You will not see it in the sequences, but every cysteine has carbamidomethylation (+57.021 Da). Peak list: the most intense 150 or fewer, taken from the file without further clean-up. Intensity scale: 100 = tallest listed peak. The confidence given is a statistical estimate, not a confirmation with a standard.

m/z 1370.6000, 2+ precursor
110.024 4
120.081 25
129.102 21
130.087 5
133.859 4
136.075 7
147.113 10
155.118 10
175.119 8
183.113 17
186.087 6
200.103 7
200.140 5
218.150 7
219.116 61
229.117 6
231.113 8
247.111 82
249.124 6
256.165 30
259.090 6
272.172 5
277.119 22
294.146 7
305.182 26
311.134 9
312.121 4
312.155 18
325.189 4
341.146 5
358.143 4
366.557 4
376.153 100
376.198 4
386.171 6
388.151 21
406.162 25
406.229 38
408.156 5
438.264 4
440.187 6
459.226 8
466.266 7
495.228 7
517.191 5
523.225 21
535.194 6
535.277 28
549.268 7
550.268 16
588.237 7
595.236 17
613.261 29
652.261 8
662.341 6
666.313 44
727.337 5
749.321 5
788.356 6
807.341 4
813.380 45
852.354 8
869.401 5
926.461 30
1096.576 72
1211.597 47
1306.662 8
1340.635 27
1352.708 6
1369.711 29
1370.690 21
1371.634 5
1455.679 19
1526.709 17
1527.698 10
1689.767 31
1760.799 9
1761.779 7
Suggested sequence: M[+15.9949]VEFEEAQAYADEN[+0.9840]GLLFMETSAK
Confidence: almost certain
Chemical formula: C119H178N26O44S2
Monoisotopic mass: 2739.1932 Da
Share of listed intensity explained: 74%
Bonds covered: 20 of 23
Neutral mass: 2739.185 Da
Residues whose order the peaks leave open: M1-V2, E6-A7, G15-L16
Interpreted peaks:
imm(F)	120.081
y1-H2O	129.102
y1-NH3	130.087
imm(Y)	136.075
y1	147.113
b2-CH4SO	183.113
AQ internal	200.103
y2-H2O	200.140
y2	218.150
a2	219.116
VE internal	229.117
b2	247.111
EF-CO internal	249.124
EE internal	259.090
EF internal	277.119
y3	305.182
b3-CH4SO	312.155
b3-H2O	358.143
b3	376.153
EFE-H2O internal	388.151
EFE internal	406.162
y4	406.229
FME internal	408.156
b4-CH4SO	459.226
a4	495.228
b4	523.225
y5	535.277
b5	652.261
y6	666.313
y7	813.380
b7	852.354
y8	926.461
y10	1096.576
y11	1211.597
y12	1340.635
y13	1455.679
y14	1526.709
y15	1689.767
y16	1760.799

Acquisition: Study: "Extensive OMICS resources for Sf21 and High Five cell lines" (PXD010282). The study's record names Spodoptera frugiperda and Trichoplusia ni. Sample details: strain: Sf21; material: cells; extract: tryptic peptides, high pH reversed-phase prefractionated; method: MaxQuant Andromeda peak list, HCD FTMS. The proteins had been digested by trypsin. Processing: isotope clusters collapsed and converted to charge 1; other peaks left as measured.